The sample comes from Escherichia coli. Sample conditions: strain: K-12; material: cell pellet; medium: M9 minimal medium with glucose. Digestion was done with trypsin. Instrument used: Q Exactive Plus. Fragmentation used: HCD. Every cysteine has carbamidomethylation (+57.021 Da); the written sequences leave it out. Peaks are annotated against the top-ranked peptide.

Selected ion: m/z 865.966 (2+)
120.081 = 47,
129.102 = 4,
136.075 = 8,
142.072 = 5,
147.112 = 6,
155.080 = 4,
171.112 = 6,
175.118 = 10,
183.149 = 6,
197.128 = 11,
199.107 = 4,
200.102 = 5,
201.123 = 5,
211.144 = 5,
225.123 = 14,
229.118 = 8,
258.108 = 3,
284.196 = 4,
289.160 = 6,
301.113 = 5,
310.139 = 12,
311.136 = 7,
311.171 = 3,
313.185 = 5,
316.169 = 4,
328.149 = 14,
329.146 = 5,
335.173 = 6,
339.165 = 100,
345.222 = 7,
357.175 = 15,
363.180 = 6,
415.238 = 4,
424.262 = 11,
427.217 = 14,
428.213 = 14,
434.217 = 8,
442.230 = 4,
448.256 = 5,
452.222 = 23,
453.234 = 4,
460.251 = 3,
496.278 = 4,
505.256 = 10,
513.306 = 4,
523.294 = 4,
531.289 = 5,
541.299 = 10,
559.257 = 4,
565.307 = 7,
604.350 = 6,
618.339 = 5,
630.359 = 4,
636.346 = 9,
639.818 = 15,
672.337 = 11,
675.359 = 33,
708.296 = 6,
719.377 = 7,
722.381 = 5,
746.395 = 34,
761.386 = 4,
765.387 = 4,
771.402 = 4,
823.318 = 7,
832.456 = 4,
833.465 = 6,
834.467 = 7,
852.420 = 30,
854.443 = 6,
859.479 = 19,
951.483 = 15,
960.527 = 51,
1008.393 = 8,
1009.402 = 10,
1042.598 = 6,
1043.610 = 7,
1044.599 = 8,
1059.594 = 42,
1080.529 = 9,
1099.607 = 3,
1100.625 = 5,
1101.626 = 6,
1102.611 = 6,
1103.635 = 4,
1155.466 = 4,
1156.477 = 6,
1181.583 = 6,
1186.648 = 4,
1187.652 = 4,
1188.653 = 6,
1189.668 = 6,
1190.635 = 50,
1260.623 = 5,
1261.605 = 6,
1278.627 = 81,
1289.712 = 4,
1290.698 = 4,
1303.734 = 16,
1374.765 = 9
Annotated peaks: 175.118 -> y1+ +R; 363.180 -> y3+ +GM; 434.217 -> y4+ +A; 505.256 -> y5+ +A; 618.339 -> y6+ +I; 675.359 -> y7+ +G; 746.395 -> y8+ +A; 859.479 -> y9+ +I; 960.527 -> y10+ +T; 1059.594 -> y11+ +V; 1190.635 -> y12+ +M; 1374.765 -> y14+ +AL; 229.118 -> b2+ +VE; 357.175 -> b3+ +Q; 428.213 -> b4+ +A; 541.299 -> b5+ +L; 672.337 -> b6+ +M; 771.402 -> b7+ +V; 339.165 -> b3-H2O+; 854.443 -> b8-H2O+; 201.123 -> a2+; 513.306 -> a5+; 171.112 -> internal-GI; 200.102 -> internal-QA; 258.108 -> internal-EQ; 311.136 -> internal-EQA-H2O; 313.185 -> internal-QAL; 316.169 -> internal-ALM; 329.146 -> internal-EQA; 415.238 -> internal-ALMV; 442.230 -> internal-EQAL
Possible peptides:
* VEQALMVTIAGIAAGMR - 0.99
Mods: none | Elemental formula: C74H131N21O22S2 | Theoretical neutral mass: 1729.9219 Da | Backbone bonds with an ion: 14 of 16 | Protein match: Phosphoenolpyruvate carboxylase (ppc, Q8X743) | Residues: 864-880